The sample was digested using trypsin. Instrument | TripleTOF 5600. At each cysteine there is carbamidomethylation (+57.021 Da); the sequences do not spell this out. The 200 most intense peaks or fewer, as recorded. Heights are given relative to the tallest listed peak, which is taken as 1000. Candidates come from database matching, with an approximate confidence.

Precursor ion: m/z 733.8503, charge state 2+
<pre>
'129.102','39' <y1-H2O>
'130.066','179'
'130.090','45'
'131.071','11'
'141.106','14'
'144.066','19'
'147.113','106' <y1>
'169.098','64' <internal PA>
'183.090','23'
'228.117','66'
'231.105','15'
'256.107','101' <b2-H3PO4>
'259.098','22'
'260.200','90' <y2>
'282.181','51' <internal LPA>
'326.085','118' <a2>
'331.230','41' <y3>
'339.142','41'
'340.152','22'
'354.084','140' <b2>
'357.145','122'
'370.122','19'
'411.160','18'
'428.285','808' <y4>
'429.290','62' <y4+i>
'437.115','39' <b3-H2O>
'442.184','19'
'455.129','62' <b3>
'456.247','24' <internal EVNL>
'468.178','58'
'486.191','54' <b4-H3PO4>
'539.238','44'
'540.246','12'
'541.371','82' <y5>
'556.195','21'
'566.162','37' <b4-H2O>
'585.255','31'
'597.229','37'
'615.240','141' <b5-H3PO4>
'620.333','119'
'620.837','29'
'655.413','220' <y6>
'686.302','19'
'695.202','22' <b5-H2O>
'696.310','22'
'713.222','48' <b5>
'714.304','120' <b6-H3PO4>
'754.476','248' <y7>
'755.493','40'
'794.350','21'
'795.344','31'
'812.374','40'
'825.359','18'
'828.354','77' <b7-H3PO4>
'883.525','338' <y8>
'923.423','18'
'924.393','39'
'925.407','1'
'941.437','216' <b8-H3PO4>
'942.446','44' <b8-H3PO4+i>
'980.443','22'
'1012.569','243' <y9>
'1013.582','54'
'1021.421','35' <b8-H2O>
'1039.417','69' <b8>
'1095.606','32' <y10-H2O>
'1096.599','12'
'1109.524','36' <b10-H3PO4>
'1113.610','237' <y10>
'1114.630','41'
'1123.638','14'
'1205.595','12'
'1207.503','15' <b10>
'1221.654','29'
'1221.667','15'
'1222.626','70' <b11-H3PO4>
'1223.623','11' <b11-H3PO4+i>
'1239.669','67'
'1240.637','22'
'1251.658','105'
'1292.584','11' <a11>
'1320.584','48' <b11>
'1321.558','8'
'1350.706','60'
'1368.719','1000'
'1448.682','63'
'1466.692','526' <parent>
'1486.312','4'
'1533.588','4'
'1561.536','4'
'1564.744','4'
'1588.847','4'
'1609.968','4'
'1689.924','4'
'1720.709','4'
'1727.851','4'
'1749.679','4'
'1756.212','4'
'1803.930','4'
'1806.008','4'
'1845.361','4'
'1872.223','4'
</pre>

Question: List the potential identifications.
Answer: S(ph)WTEEVNLPAIK - 0.99

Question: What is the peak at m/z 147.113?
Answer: It is y1 at m/z 147.113: the last residue (K), charge 1+.

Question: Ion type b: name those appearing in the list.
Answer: b2, b3, b5, b8, b10 and b11.

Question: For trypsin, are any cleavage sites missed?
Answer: Missed sites: 0.

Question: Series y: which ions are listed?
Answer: y1, y2, y3, y4, y5, y6, y7, y8, y9 and y10.